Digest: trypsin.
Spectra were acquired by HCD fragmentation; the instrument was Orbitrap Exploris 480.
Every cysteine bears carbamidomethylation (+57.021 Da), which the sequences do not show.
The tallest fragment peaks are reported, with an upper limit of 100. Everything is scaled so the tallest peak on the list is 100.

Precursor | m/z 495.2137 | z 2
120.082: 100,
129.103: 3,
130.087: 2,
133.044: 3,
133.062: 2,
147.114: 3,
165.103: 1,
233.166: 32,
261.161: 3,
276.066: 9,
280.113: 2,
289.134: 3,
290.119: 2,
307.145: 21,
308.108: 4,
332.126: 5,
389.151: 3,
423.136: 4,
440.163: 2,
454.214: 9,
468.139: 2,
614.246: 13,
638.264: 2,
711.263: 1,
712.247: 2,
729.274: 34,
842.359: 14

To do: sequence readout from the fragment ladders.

Charge 2+ and m/z 495.2137 put the neutral mass of the precursor at 988.413 Da.

y ladder as read from the C-terminus, with water plus a proton (19.018) as the base:
y1 147.114: +128.096 = K
y2 307.145: +160.031 = C(+57.02)
y3 454.214: +147.069 = F
y4 614.246: +160.032 = C(+57.02)
y5 729.274: +115.028 = D
y6 842.359: +113.085 = L/I
From the final y ion to the full peptide (MH+): 147.06 = F

Spectrum assigned to FLDCFCK (calc. 988.415 Da). The ladders do not distinguish L from I.

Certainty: confident
Assigned peaks: 120.082: Imm-F, 129.103: y1-18, 130.087: y1-17, 133.044: Imm-C(cam), 147.114: y1, 233.166: a2, 261.161: b2, 276.066: int DC, 280.113: int CF-28, 289.134: y2-18, 290.119: y2-17, 307.145: y2, 308.108: int CF, 389.151: int LDC, 423.136: int DCF, 454.214: y3, 468.139: int CFC, 614.246: y4, 711.263: y5-18, 712.247: y5-17, 729.274: y5, 842.359: y6